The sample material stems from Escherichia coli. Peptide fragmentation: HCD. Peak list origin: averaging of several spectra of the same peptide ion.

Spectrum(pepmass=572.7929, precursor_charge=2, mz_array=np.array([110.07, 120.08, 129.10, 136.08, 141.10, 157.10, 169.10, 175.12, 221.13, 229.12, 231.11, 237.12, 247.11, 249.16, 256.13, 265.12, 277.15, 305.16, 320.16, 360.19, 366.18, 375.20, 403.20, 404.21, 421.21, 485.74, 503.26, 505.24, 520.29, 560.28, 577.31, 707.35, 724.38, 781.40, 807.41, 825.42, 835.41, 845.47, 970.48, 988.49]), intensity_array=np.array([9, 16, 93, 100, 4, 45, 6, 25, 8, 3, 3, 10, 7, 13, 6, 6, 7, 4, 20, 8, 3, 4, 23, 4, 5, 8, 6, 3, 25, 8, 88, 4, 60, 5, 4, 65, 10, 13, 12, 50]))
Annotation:
* 175.12 = y_1
* 520.29 = y_4
* 577.31 = y_5
* 724.38 = y_6
* 825.42 = y_7
* 988.49 = y_8
* 157.10 = b_1
* 320.16 = b_2
* 421.21 = b_3
* 970.48 = b_8
* 305.16 = y_2-NH3
* 503.26 = y_4-NH3
* 560.28 = y_5-NH3
* 707.35 = y_6-NH3
* 807.41 = y_7-H2O
* 404.21 = y_7-H2O^2+
* 485.74 = y_8-H2O^2+
* 403.20 = b_3-H2O
* 129.10 = a_1
* 237.12 = internal-YT-CO
* 247.11 = internal-YT-H2O
* 256.13 = internal-GPT
* 265.12 = internal-YT
* 120.08 = F immonium
* 136.08 = Y immonium
Possible identities:
1) (carb)-IYTFGPTFR - 99%
Molecular formula: C55H77N13O14; Monoisotopic mass: 1143.5713 Da; Bonds covered: 6 of 8